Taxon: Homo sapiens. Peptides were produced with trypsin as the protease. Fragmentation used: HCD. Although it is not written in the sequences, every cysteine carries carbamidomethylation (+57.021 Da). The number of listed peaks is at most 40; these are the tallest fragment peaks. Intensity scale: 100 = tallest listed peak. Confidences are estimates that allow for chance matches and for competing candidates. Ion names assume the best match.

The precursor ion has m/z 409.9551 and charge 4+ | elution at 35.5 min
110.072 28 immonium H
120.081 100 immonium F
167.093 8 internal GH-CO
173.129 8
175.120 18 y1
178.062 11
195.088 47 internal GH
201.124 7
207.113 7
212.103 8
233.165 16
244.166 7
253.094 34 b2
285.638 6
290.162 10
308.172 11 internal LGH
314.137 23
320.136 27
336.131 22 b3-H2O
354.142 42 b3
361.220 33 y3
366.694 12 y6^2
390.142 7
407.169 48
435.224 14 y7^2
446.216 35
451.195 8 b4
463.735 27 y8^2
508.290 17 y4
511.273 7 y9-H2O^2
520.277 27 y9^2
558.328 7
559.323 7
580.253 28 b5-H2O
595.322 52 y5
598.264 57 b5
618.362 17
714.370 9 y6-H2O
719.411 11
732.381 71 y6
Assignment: N(+0.98)HTPFLGHHSFSVR
Confidence in the match: very strong, 99%
Modifications: deamidation on N1; Formula: C74H105N23O20; Protein: Epithelial sodium channel subunit delta (SCNN1D, P51172); Observed mass: 1635.791 Da